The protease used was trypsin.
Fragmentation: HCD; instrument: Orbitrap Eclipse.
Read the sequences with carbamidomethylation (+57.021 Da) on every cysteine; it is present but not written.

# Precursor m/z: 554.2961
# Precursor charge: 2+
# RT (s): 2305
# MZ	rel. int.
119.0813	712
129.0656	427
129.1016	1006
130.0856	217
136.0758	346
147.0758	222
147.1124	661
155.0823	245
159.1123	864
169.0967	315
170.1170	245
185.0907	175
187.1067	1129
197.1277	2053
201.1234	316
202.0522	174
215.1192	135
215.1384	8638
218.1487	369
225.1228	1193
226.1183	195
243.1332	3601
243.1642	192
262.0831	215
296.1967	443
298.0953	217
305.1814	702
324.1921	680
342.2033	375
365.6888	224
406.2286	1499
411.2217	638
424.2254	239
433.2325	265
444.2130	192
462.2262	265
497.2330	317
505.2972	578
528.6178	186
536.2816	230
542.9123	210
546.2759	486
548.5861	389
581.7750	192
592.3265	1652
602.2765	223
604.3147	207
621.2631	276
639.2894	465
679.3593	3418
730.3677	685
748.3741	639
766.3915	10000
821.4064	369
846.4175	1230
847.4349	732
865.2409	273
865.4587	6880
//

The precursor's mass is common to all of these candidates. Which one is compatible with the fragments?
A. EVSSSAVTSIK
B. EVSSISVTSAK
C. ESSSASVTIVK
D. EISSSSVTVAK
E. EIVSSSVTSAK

It's E: EIVSSSVTSAK. b and y ions with a match: 1 for A, 6 for B, 1 for C, 5 for D and 12 for E.

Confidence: 0.99
Peak identities:
147.11,y1 +K
218.15,y2 +A
305.18,y3 +S
406.23,y4 +T
505.30,y5 +V
592.33,y6 +S
679.36,y7 +S
766.39,y8 +S
865.46,y9 +V
433.23,y9²⁺
243.13,b2 +EI
342.20,b3 +V
129.10,y1-H2O
130.09,y1-NH3
201.12,y2-NH3
748.37,y8-H2O
424.23,y9-H2O²⁺
225.12,b2-H2O
324.19,b3-H2O
411.22,b4-H2O
215.14,a2
159.11,internal VS-CO
169.10,internal VS-H2O
187.11,internal VS